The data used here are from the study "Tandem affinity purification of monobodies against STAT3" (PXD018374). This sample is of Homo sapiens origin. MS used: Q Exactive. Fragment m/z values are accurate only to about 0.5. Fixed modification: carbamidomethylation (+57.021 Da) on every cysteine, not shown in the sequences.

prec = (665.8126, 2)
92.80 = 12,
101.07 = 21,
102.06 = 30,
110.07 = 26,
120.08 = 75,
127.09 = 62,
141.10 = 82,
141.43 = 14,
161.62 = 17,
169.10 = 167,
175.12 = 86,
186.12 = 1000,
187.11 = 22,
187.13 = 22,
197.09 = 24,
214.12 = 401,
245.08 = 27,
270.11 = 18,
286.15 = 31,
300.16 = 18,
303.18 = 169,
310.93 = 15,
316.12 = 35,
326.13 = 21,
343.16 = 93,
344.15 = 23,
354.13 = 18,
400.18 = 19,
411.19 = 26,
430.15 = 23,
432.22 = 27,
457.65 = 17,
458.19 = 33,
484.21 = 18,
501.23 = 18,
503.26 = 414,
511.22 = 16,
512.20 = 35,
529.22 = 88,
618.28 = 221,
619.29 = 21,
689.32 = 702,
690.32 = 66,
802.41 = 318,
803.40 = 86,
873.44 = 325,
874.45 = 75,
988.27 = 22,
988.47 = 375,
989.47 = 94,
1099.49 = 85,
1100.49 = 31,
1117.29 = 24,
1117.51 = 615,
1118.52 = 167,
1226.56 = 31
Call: no reliable match
Precursor neutral mass: 1329.611 Da